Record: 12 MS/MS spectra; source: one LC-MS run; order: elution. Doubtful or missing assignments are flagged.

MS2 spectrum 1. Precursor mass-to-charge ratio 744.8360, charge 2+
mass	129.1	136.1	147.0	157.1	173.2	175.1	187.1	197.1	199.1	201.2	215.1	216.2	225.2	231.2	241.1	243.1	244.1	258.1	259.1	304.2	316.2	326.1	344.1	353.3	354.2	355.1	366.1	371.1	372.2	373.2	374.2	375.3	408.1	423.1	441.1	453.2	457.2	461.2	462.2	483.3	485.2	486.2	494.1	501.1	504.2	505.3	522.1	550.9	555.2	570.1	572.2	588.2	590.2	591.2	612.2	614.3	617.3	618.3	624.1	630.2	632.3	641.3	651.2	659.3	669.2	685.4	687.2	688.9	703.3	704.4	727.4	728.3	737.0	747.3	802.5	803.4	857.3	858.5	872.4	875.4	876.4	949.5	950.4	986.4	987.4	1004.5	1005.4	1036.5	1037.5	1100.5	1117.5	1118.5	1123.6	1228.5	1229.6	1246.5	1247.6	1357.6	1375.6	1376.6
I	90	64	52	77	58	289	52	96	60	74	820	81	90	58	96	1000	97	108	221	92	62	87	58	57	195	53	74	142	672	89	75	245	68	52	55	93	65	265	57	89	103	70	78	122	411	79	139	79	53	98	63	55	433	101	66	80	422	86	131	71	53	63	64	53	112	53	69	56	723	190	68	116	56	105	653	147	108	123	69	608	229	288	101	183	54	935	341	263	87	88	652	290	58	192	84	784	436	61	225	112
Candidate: VDC(+47.98)SSFVIESAQR
Conf.: highly likely
Next best: none
Formula: C60H97N17O25S; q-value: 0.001; Organism: Homo sapiens
Ion assignments: 175.1 = y1 +R | 374.2 = y3 +AQ | 461.2 = y4 +S | 590.2 = y5 +E | 703.3 = y6 +I | 802.5 = y7 +V | 949.5 = y8 +F | 1036.5 = y9 +S | 1123.6 = y10 +S | 215.1 = b2 +VD | 366.1 = b3 +C(+47.98) | 453.2 = b4 +S | 687.2 = b6 +SF | 157.1 = y1-H2O | 572.2 = y5-H2O | 685.4 = y6-H2O | 197.1 = b2-H2O | 522.1 = b5-H2O | 669.2 = b6-H2O | 187.1 = a2 | 659.3 = a6 | 462.2 = y4 iso1 | 591.2 = y5 iso1 | 704.4 = y6 iso1 | 803.4 = y7 iso1 | 950.4 = y8 iso1 | 1037.5 = y9 iso1

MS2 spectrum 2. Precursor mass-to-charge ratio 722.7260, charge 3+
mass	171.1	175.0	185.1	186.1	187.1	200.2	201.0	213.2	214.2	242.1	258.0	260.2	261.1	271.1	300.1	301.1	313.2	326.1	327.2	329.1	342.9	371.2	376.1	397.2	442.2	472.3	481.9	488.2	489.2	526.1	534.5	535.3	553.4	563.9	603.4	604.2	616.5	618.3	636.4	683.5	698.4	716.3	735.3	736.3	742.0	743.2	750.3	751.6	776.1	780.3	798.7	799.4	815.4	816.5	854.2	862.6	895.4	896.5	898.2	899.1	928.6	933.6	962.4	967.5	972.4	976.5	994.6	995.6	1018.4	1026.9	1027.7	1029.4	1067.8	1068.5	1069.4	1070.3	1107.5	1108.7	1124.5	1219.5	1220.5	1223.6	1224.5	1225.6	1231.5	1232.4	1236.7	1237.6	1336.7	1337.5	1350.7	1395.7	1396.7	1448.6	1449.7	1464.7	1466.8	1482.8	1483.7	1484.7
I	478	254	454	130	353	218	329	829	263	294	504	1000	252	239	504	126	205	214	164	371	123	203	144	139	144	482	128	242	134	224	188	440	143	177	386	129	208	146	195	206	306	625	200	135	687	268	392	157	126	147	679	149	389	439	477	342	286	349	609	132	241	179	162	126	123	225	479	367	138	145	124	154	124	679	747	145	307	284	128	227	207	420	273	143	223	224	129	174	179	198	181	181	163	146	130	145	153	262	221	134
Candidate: LGEAAQLSC(+57.02)QIVGRPLPDIK via the M+1 peak
Conf.: more likely than not
Next best: LGEAAQ(+0.98)LSC(+57.02)QIVGRPLPDIK - less likely
Organism: Homo sapiens
Ion assignments under the best match: 260.2 = y2 +IK | 472.3 = y4 +PD | 895.4 = y8 | 994.6 = y9 +V | 1107.5 = y10 +I | 618.3 = y11++ +Q | 1395.7 = y12 +C(+57.02) | 698.4 = y12++ | 1482.8 = y13 +S | 742.0 = y13++ | 798.7 = y14++ +L | 862.6 = y15++ +Q | 898.2 = y16++ +A | 933.6 = y17++ +A | 171.1 = b2 +LG | 300.1 = b3 +E | 371.2 = b4 +A | 442.2 = b5 +A | 896.5 = b17++ | 242.1 = y2-H2O | 716.3 = p-H2O+++ | 995.6 = y9 iso1 | 1396.7 = y12 iso1

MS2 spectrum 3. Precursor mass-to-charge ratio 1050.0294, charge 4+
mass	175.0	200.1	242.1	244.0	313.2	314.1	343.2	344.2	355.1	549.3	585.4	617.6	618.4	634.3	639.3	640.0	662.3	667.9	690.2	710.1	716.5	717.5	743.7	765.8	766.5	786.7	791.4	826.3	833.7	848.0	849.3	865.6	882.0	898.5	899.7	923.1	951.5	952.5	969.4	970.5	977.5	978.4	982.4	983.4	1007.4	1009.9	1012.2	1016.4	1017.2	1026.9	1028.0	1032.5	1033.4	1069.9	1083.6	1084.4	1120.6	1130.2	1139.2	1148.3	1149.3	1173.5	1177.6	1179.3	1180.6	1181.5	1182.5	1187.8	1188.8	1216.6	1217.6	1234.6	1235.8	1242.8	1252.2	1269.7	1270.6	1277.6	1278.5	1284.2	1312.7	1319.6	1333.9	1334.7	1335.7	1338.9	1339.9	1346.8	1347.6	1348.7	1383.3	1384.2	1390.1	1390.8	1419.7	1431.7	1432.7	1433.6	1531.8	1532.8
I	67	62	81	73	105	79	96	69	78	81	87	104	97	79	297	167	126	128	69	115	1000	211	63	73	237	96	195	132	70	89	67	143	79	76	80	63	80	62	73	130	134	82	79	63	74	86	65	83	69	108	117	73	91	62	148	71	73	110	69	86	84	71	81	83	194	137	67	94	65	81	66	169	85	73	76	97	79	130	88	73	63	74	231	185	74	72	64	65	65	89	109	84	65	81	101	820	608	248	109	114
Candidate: LQAVHLEGEKEIAIYQDDLEGDAQVPGPPTGVHAS(+27.99)EISR
Conf.: about even
Next best: LQAVHLEGEKEIAIYQDDLEGDAQVPGPPTGVHASEIS(+27.99)R - less likely; LQAVHLEGEKEIAIYQDDLEGDAQVPGPPT(+27.99)GVHASEISR - less likely
Organism: Homo sapiens
Ion assignments under the best match: 175.0 = y1 +R | 690.2 = y6 | 1084.4 = y10 | 640.0 = y12++ +PP | 1432.7 = y14 +PG | 1016.4 = y20++ | 1252.2 = y24++ | 1390.1 = y26++ +IY | 242.1 = b2 +LQ | 313.2 = b3 +A | 549.3 = b5 +VH | 662.3 = b6 +L | 791.4 = b7 +E | 977.5 = b9 +GE | 1234.6 = b11 +KE | 1347.6 = b12 +I | 848.0 = b15++ +AIY | 969.4 = b17++ +QD | 1026.9 = b18++ +D | 1083.6 = b19++ +L | 1148.3 = b20++ +E | 1269.7 = b23++ +GDA | 1383.3 = b25++ +QV | 1431.7 = b26++ +P | 244.0 = y2-H2O | 1216.6 = b11-H2O | 1139.2 = b20-H2O++ | 766.5 = b14++ or y15++ | 1179.3 = y33+++ or y23-H2O++ | 1333.9 = b24++ or y25++ | 1531.8 = y15 or b14 | 978.4 = b9 iso1 | 1235.8 = b11 iso1 | 1433.6 = y14 iso1

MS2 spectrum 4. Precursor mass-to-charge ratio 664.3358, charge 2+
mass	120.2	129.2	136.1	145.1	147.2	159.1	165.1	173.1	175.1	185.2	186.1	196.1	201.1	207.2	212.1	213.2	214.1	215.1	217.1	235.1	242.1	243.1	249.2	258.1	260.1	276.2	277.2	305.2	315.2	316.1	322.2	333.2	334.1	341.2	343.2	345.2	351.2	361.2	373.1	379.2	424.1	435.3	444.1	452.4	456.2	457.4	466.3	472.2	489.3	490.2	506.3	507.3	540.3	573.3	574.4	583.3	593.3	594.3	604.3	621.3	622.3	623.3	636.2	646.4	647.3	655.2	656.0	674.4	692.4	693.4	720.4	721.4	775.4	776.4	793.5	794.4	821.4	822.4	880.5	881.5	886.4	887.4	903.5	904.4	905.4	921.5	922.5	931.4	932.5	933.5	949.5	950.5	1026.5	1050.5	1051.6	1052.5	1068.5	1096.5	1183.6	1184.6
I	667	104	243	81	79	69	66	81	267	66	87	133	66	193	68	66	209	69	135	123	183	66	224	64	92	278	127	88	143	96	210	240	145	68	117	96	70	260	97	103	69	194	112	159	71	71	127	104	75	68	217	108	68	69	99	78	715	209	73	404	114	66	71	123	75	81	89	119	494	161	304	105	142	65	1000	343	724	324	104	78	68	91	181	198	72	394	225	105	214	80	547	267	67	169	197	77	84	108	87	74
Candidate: (+27.99)-GSSFQTVSALFR
Conf.: about even
Next best: GSSFQT(+27.99)VSALFR - less likely; GSS(+27.99)FQTVSALFR - less likely
Ion assignments under the best match: 175.1 = y1 +R | 322.2 = y2 +F | 435.3 = y3 +L | 506.3 = y4 +A | 593.3 = y5 +S | 692.4 = y6 +V | 793.5 = y7 +T | 921.5 = y8 +Q | 1068.5 = y9 +F | 173.1 = b2 +(+27.99)-GS | 260.1 = b3 +S | 636.2 = b6 +FQT | 305.2 = y2-NH3 | 489.3 = y4-NH3 | 674.4 = y6-H2O | 775.4 = y7-H2O | 903.5 = y8-H2O | 1050.5 = y9-H2O | 1051.6 = y9-NH3 | 242.1 = b3-H2O | 145.1 = a2 | 379.2 = a4 | 655.2 = p-H2O++ | 120.2 = imm F | 594.3 = y5 iso1 | 693.4 = y6 iso1 | 794.4 = y7 iso1 | 922.5 = y8 iso1 | 1052.5 = y9-NH3 iso1

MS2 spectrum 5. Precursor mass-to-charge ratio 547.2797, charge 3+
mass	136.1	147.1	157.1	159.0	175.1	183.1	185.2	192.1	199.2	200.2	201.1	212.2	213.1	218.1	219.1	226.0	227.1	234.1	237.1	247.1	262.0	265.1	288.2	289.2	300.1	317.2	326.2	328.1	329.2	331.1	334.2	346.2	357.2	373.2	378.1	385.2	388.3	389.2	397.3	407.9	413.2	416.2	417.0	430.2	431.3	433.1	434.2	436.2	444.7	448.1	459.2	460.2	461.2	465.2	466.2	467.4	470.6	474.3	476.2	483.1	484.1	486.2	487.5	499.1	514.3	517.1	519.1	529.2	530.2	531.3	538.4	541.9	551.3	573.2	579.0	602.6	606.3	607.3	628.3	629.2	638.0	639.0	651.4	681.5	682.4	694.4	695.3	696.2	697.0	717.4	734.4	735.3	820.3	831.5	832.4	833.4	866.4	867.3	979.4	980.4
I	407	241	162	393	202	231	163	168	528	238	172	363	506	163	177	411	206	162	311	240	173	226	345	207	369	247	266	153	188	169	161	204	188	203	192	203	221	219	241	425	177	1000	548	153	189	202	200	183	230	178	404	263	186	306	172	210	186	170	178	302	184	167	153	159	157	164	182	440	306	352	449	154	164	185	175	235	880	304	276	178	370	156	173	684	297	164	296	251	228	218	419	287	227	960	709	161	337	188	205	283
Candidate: YTMSPDLPQFLQAK via the M+1 peak
Conf.: almost certain
Next best: none
Formula: C75H115N17O22S; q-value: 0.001; Organism: Homo sapiens
Ion assignments: 147.1 = y1 +K | 218.1 = y2 +A | 346.2 = y3 +Q | 459.2 = y4 +L | 606.3 = y5 +F | 734.4 = y6 +Q | 831.5 = y7 +P | 416.2 = y7++ | 579.0 = y10++ +PDL | 265.1 = b2 +YT | 483.1 = b4 +MS | 695.3 = b6 +PD | 247.1 = b2-H2O | 378.1 = b3-H2O | 465.2 = b4-H2O | 237.1 = a2 | 136.1 = imm Y | 607.3 = y5 iso1

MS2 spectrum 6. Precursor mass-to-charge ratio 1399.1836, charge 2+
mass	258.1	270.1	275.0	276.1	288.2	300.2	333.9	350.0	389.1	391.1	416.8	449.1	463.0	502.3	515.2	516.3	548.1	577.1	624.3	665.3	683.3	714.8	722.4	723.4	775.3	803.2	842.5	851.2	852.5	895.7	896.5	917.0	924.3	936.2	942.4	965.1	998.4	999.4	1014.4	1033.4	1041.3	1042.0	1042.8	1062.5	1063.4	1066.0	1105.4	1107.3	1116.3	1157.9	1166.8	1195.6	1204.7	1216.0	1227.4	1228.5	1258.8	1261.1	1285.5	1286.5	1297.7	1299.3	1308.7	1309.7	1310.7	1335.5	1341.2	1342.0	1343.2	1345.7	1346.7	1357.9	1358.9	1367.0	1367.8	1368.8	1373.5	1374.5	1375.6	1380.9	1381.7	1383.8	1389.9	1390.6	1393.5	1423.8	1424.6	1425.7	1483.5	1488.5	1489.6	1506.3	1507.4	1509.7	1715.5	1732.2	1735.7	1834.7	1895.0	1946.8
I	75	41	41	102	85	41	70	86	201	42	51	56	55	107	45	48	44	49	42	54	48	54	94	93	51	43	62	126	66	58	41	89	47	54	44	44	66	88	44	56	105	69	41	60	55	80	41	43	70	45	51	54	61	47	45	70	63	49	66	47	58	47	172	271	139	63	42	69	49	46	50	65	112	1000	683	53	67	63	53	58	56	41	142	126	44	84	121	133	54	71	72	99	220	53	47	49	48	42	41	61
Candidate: DSM(+15.99)VVTWARPVDDGGTEIEGYILEK via the M+1 peak
Conf.: almost certain
Next best: none
Formula: C122H190N30O43S; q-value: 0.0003; Organism: Homo sapiens
Ion assignments: 276.1 = y2 +EK | 389.1 = y3 +L | 502.3 = y4 +I | 665.3 = y5 +Y | 722.4 = y6 +G | 1308.7 = y12 | 1423.8 = y13 +D | 1297.7 = y23++ | 1341.2 = y24++ +S | 350.0 = b3 +DSM(+15.99) | 449.1 = b4 +V | 548.1 = b5 +V | 1062.5 = b9 | 1373.5 = b12 +PVD | 1488.5 = b13 +D | 917.0 = b17++ | 258.1 = y2-H2O | 1389.9 = p-H2O++ | 1390.6 = p-NH3++ | 1374.5 = b12 iso1 | 1489.6 = b13 iso1

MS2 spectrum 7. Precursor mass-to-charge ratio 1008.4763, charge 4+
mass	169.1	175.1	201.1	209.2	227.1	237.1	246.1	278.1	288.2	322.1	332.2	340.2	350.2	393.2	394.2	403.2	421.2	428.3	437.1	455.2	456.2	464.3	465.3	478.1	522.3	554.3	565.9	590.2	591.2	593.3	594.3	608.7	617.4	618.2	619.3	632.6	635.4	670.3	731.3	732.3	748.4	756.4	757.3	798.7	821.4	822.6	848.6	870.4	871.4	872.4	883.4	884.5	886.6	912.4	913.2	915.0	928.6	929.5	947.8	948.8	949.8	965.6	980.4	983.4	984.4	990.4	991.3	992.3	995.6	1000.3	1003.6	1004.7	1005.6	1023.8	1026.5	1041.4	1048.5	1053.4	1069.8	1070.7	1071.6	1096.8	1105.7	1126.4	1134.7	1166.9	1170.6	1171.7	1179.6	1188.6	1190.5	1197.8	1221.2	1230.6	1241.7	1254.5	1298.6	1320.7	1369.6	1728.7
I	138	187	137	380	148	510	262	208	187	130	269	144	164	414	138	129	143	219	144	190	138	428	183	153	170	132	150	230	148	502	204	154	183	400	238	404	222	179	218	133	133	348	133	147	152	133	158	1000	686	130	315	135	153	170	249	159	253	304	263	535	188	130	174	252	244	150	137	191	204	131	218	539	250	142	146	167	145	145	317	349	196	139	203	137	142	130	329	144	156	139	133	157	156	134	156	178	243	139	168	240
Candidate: HVLATLGEKMKEEEVEALMAGQEDSNGC(+47.98)INYEAFVK
Conf.: highly likely
Next best: none
Formula: C171H272N44O62S3; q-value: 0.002; Organism: Homo sapiens
Ion assignments: 246.1 = y2 +VK | 393.2 = y3 +F | 464.3 = y4 +A | 593.3 = y5 +E | 756.4 = y6 +Y | 870.4 = y7 +N | 983.4 = y8 +I | 1170.6 = y31+++ | 237.1 = b2 +HV | 350.2 = b3 +L | 421.2 = b4 +A | 522.3 = b5 +T | 635.4 = b6 +L | 821.4 = b8 +GE | 912.4 = b16++ | 1004.7 = b18++ +AL | 1069.8 = b19++ +M | 1105.7 = b20++ +A | 332.2 = b3-H2O | 403.2 = b4-H2O | 617.4 = b6-H2O | 995.6 = b18-H2O++ | 1096.8 = b20-H2O++ | 209.2 = a2 | 322.1 = a3 | 394.2 = y3 iso1 | 465.3 = y4 iso1 | 594.3 = y5 iso1 | 757.3 = y6 iso1 | 871.4 = y7 iso1

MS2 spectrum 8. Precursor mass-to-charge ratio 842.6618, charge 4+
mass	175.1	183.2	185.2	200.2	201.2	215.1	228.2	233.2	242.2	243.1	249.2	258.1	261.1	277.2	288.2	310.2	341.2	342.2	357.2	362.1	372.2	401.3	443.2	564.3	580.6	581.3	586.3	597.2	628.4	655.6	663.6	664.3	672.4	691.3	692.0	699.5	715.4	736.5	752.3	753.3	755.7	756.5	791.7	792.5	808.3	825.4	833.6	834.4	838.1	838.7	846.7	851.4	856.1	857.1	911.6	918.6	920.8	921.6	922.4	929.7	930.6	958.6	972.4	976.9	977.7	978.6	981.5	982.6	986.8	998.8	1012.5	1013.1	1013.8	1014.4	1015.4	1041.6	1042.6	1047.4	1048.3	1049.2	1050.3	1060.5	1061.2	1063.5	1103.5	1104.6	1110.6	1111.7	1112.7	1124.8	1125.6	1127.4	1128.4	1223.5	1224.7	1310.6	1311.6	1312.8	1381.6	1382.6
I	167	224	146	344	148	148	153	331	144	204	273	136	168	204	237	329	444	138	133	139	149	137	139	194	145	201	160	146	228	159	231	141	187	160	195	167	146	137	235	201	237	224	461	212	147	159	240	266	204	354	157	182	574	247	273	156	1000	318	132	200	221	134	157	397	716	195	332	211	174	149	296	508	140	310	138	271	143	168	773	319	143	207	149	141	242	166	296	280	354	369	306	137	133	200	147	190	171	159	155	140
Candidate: QVEQ(+0.98)EKC(+57.02)ELQAALEEAEASLEHEEGKILR
Conf.: less likely
Next best: QVEQEKC(+57.02)ELQ(+0.98)AALEEAEASLEHEEGKILR - less likely; QVEQEKC(+57.02)EIQ(+0.98)AALEEAEASLEHEEGKILR - less likely; QVEQEKC(+57.02)ELQAALEEAEASLEHEEGKILR via the M+1 peak - less likely
Ion assignments under the best match: 175.1 = y1 +R | 288.2 = y2 +L | 401.3 = y3 +I | 586.3 = y5 +GK | 715.4 = y6 +E | 981.5 = y8 +HE | 1110.6 = y9 +E | 1223.5 = y10 +L | 1310.6 = y11 +S | 1381.6 = y12 +A | 791.7 = y14++ +AE | 856.1 = y15++ +E | 920.8 = y16++ +E | 976.9 = y17++ +L | 1012.5 = y18++ +A | 1048.3 = y19++ +A | 228.2 = b2 +QV | 357.2 = b3 +E | 372.2 = b6++ +Q(+0.98)EK | 929.7 = b16++ | 597.2 = b5-H2O | 1014.4 = b8-H2O | 1127.4 = b9-H2O | 200.2 = a2 | 982.6 = y8 iso1 | 1015.4 = b8-H2O iso1 | 1224.7 = y10 iso1 | 1311.6 = y11 iso1 | 1382.6 = y12 iso1

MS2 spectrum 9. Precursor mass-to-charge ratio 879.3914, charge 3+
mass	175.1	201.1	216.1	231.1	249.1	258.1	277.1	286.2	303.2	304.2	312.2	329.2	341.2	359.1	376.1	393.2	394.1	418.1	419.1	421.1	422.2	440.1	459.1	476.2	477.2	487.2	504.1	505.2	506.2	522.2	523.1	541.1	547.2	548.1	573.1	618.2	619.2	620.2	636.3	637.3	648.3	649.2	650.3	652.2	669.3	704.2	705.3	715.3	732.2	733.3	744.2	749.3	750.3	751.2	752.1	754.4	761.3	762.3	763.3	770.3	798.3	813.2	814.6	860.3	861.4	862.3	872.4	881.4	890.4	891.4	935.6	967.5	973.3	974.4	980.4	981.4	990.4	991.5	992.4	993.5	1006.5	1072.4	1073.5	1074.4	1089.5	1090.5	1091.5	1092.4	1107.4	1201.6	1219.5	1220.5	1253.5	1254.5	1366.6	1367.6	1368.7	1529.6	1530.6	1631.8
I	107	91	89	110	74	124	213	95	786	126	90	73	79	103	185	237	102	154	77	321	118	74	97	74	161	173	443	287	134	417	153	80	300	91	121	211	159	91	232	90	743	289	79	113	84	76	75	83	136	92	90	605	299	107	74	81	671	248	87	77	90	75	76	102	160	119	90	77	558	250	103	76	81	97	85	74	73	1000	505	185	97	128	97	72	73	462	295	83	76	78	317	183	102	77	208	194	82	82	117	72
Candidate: C(+57.02)N(-17.03)YTNIQETYFEVTELTEDQR
Conf.: more likely than not
Next best: none
Ion assignments: 175.1 = y1 +R | 303.2 = y2 +Q | 418.1 = y3 +D | 547.2 = y4 +E | 648.3 = y5 +T | 761.3 = y6 +L | 890.4 = y7 +E | 991.5 = y8 +T | 1090.5 = y9 +V | 1219.5 = y10 +E | 1366.6 = y11 +F | 258.1 = b2 +C(+57.02)N(-17.03) | 421.1 = b3 +Y | 522.2 = b4 +T | 749.3 = b6 +NI | 1006.5 = b8 +QE | 1107.4 = b9 +T | 872.4 = y7-H2O | 974.4 = y8-NH3 | 1201.6 = y10-H2O | 935.6 = y15-H2O++ | 504.1 = b4-H2O | 618.2 = b5-H2O | 732.2 = b6-NH3 | 860.3 = b7-NH3 | 1089.5 = b9-H2O | 393.2 = a3 | 636.3 = b5 or b10++ | 1529.6 = y12 or b12-NH3 | 422.2 = b3 iso1 | 523.1 = b4 iso1 | 548.1 = y4 iso1 | 649.2 = y5 iso1 | 750.3 = b6 iso1 | 762.3 = y6 iso1 | 891.4 = y7 iso1 | 992.4 = y8 iso1 | 1091.5 = y9 iso1 | 1220.5 = y10 iso1 | 1367.6 = y11 iso1

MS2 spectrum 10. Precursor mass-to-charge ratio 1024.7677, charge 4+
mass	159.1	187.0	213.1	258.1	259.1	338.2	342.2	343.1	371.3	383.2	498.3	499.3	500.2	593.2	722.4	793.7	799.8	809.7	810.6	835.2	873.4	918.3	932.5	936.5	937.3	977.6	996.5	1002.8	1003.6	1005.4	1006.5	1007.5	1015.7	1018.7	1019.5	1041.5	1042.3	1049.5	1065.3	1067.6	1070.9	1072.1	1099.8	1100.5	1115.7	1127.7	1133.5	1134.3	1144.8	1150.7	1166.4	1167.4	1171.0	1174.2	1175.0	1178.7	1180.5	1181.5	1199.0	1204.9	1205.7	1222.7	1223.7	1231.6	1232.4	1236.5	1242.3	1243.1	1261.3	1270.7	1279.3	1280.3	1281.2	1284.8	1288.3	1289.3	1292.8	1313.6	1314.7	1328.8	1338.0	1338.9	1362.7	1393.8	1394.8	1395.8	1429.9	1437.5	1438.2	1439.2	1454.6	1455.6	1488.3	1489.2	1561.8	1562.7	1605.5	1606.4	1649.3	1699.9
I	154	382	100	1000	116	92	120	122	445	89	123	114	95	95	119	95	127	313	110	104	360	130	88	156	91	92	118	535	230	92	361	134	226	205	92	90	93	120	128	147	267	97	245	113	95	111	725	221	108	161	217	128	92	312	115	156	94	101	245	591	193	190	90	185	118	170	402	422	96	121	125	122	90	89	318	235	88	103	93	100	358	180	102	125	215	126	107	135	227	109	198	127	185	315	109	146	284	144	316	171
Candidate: DAAIIDVTSSFTSLVLDNVNRYDSGKYTLTLENSSGTK via the M+1 peak
Conf.: highly likely
Next best: none
Formula: C177H284N46O65; Organism: Homo sapiens
Ion assignments: 593.2 = y6 | 722.4 = y7 +E | 835.2 = y8 +L | 936.5 = y9 +T | 1049.5 = y10 +L | 1150.7 = y11 +T | 1313.6 = y12 +Y | 1067.6 = y19++ | 1174.2 = y21++ +NV | 1231.6 = y22++ +D | 1288.3 = y23++ +L | 1338.0 = y24++ +V | 1438.2 = y26++ +SL | 1488.3 = y27++ +T | 1561.8 = y28++ +F | 1605.5 = y29++ +S | 1649.3 = y30++ +S | 1099.8 = y30+++ | 1133.5 = y31+++ +T | 1166.4 = y32+++ +V | 1204.9 = y33+++ +D | 1242.3 = y34+++ +I | 187.0 = b2 +DA | 258.1 = b3 +A | 371.3 = b4 +I | 159.1 = a2 | 937.3 = y9 iso1 | 1314.7 = y12 iso1

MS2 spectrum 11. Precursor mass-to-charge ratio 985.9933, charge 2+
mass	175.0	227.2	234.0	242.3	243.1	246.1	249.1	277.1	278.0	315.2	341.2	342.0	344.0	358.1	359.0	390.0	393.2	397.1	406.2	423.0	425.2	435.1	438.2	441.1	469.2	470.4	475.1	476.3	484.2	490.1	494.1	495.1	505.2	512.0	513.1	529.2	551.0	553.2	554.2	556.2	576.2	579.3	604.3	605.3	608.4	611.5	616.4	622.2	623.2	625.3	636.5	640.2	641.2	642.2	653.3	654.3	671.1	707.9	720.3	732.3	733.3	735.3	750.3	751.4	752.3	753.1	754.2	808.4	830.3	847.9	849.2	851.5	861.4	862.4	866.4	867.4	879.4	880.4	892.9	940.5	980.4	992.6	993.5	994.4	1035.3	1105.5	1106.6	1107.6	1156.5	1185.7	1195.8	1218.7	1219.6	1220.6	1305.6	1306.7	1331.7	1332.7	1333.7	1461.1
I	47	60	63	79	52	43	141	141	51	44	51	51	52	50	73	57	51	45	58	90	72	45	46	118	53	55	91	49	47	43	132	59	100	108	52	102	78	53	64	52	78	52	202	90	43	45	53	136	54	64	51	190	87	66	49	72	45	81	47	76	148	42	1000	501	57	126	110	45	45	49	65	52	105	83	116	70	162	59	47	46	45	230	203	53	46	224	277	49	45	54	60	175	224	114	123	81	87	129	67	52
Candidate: DSC(+47.98)SAQILILEPPYFVK
Conf.: highly likely
Next best: none
Formula: C89H139N19O29S; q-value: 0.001; Organism: Homo sapiens
Ion assignments: 246.1 = y2 +VK | 393.2 = y3 +F | 556.2 = y4 +Y | 653.3 = y5 +P | 750.3 = y6 +P | 879.4 = y7 +E | 992.6 = y8 +L | 1105.5 = y9 +I | 1218.7 = y10 +L | 1331.7 = y11 +I | 441.1 = b4 | 512.0 = b5 +A | 640.2 = b6 +Q | 753.1 = b7 +I | 866.4 = b8 +L | 732.3 = y6-H2O | 733.3 = y6-NH3 | 861.4 = y7-H2O | 423.0 = b4-H2O | 494.1 = b5-H2O | 622.2 = b6-H2O | 735.3 = b7-H2O | 849.2 = b8-NH3 | 175.0 = a2 | 484.2 = a5 | 495.1 = b5-H2O iso1 | 641.2 = b6 iso1 | 751.4 = y6 iso1 | 867.4 = b8 iso1 | 880.4 = y7 iso1

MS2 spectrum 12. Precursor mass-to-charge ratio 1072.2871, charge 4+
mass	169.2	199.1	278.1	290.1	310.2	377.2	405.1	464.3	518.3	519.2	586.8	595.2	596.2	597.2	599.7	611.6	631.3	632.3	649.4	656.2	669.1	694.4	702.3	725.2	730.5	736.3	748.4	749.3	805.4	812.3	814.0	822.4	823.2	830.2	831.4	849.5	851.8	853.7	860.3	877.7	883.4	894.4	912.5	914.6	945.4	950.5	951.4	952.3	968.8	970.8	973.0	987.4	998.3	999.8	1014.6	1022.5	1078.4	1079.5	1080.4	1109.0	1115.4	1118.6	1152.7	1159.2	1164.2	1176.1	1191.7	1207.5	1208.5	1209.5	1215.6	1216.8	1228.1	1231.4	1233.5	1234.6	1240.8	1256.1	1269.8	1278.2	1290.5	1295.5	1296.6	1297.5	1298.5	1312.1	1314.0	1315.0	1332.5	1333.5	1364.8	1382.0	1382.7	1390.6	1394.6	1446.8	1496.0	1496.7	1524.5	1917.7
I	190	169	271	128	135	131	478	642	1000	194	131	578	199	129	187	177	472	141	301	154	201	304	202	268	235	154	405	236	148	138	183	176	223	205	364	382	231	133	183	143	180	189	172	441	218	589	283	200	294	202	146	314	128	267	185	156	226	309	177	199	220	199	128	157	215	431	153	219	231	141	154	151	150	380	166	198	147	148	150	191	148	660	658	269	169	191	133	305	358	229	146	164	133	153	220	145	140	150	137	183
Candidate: EPPVLIVTPLEDQQVFVGDRVEMAVEVSEEGAQVMWMK via the M+1 peak
Conf.: more likely than not
Next best: EPPVLIVTPLEDQQVFVGDR(+0.98)VEMAVEVSEEGAQVMWMK - less likely
Organism: Homo sapiens
Ion assignments under the best match: 278.1 = y2 +MK | 464.3 = y3 +W | 595.2 = y4 +M | 694.4 = y5 +V | 822.4 = y6 +Q | 950.5 = y8 +GA | 1079.5 = y9 +E | 1208.5 = y10 +E | 1295.5 = y11 +S | 1394.6 = y12 +V | 1240.8 = y22++ | 1314.0 = y23++ +F | 649.4 = b6 | 748.4 = b7 +V | 849.5 = b8 +T | 1231.4 = b22++ | 1332.5 = b24++ +MA | 1382.0 = b25++ +V | 1496.0 = b27++ +EV | 805.4 = y6-NH3 | 518.3 = b5-H2O | 631.3 = b6-H2O | 730.5 = b7-H2O | 831.4 = b8-H2O | 199.1 = a2 | 519.2 = b5-H2O iso1 | 596.2 = y4 iso1 | 632.3 = b6-H2O iso1 | 749.3 = b7 iso1 | 951.4 = y8 iso1 | 1080.4 = y9 iso1 | 1209.5 = y10 iso1

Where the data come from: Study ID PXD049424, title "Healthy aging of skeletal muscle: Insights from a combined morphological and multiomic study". Source organism: Homo sapiens. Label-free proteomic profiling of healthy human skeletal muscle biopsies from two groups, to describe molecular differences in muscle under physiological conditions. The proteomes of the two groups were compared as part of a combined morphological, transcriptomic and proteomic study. Conditions of this sample: material: skeletal muscle biopsy; clinical group: healthy (no neuromuscular disorder); extract: whole tissue protein lysate, tryptic digest. Cleavage enzyme: trypsin. Run on Orbitrap Fusion Lumos, fragmented with HCD. Fragment m/z values are accurate only to about 0.5.